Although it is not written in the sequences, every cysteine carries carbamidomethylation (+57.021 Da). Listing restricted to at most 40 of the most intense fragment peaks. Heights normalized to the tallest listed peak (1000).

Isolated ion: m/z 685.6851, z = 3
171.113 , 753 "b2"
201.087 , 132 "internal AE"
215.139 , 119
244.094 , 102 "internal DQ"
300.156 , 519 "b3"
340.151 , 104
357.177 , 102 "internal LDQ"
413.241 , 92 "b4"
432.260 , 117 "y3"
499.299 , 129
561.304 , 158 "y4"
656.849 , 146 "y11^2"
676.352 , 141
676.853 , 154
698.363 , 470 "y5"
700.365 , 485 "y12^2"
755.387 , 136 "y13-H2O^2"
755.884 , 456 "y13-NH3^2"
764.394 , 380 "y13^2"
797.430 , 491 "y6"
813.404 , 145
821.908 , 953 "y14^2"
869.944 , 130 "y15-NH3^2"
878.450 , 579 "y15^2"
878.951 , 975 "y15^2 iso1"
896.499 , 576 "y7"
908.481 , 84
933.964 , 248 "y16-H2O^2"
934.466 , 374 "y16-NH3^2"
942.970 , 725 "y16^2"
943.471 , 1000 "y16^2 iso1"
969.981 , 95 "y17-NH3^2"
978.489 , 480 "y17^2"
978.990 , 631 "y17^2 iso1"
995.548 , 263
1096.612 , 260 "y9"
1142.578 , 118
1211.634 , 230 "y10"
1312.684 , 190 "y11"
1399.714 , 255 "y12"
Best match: VAELDQSTDTVVVHEWVK (confidence 0.99)
Formula: C91H143N23O31
Calculated mass: 2054.0320 Da
Mass error: +0.7 ppm
Bonds covered: 14 of 17
Protein: 2,3,4,5-tetrahydropyridine-2,6-dicarboxylate N-succinyltransferase (dapD, A0A0D8FWR3)
Location: 42-59
Taxon: Ferrimicrobium acidiphilum
Order not shown by the fragments: T10-V11, W16-K18

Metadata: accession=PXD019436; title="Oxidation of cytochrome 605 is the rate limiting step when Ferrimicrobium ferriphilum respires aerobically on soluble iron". Taxonomy: Ferrimicrobium acidiphilum DSM 19497. Sample details: strain: DSM 19497; material: cells. Protease: trypsin. Instrument and fragmentation method: Orbitrap Fusion, HCD.